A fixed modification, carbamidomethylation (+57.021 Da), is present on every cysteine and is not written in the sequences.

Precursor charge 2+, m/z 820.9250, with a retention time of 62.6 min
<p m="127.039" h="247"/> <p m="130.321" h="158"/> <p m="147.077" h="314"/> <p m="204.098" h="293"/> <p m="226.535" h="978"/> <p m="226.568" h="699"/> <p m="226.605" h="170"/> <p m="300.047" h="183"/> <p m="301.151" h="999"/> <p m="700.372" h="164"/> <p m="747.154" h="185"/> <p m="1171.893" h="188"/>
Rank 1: LAATAAGQAAMLQAAPGQ
Estimated probability: 60%
Alternative assignments: another sequence or form, probability 40%
Precursor neutral mass: 1639.835 Da
Ions assigned:
<p m="127.039" h="247"/> [unassigned] <p m="130.321" h="158"/> [unassigned] <p m="147.077" h="314"/> [y1] <p m="204.098" h="293"/> [y2] <p m="226.535" h="978"/> [unassigned] <p m="226.568" h="699"/> [unassigned] <p m="226.605" h="170"/> [unassigned] <p m="300.047" h="183"/> [unassigned] <p m="301.151" h="999"/> [y3] <p m="700.372" h="164"/> [unassigned] <p m="747.154" h="185"/> [unassigned] <p m="1171.893" h="188"/> [unassigned]

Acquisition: Sample: Fomitopsis pinicola. Proteins were subjected to digestion with trypsin. Acquisition was done on Orbitrap Exploris 480.